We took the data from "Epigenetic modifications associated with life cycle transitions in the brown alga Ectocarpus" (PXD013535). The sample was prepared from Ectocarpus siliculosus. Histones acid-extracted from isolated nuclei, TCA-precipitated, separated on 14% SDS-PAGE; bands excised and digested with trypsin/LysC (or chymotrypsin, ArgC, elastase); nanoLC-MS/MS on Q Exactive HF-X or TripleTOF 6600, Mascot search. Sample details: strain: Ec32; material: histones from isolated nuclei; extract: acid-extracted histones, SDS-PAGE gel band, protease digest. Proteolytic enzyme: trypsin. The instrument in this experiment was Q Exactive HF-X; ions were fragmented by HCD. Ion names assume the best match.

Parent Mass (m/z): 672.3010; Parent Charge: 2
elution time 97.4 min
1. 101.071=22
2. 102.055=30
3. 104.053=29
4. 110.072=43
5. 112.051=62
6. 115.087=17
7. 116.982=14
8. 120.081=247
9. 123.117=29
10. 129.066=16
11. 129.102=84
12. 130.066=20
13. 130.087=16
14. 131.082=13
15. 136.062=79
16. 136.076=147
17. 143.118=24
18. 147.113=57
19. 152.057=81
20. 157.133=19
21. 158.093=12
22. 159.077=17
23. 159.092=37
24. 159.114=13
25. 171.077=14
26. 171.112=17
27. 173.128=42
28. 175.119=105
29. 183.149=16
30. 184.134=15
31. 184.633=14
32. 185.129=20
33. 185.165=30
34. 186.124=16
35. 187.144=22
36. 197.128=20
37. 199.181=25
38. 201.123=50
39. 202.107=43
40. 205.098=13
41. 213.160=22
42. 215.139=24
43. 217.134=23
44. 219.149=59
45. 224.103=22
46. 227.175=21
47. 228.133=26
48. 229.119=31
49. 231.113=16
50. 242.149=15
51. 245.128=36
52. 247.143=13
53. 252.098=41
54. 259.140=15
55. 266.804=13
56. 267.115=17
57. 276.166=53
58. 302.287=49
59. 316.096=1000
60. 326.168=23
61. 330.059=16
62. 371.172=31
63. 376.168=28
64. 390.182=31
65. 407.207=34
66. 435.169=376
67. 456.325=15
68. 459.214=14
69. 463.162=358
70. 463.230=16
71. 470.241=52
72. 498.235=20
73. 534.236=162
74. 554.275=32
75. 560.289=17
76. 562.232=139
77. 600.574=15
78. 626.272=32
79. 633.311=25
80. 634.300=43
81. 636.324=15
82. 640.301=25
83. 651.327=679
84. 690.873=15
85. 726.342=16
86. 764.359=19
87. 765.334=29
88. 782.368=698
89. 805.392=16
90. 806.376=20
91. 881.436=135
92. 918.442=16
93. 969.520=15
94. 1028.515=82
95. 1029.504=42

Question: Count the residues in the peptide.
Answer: Number of residues: 11.

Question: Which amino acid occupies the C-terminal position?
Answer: It is arginine (R).

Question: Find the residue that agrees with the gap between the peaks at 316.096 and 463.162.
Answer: A difference of 147.066 is observed; it matches phenylalanine (F), residue mass 147.068.

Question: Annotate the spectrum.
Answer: {"175.119": "y1", "276.166": "y2", "407.207": "y3", "554.275": "y4", "651.327": "y5", "326.168": "y5++", "782.368": "y6", "881.436": "y7", "316.096": "b3", "463.162": "b4", "562.232": "b5", "158.093": "y1-NH3", "259.140": "y2-NH3", "390.182": "y3-NH3", "633.311": "y5-H2O", "634.300": "y5-NH3", "764.359": "y6-H2O", "765.334": "y6-NH3", "252.098": "b3-CH4SO", "498.235": "b5-CH4SO", "435.169": "a4", "534.236": "a5", "640.301": "parent-CH4SO++", "217.134": "int. PF-CO", "219.149": "int. FV-CO", "245.128": "int. PF", "247.143": "int. FV", "376.168": "int. MPF", "101.071": "immonium Q", "104.053": "immonium M", "120.081": "immonium F"}

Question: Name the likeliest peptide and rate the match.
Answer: (pyro)-QGM(ox)FVMPFMTR [high]

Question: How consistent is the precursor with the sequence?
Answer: With a calculated m/z of 672.3009, the error comes to +0.2 ppm.

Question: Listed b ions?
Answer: b3, b4 and b5.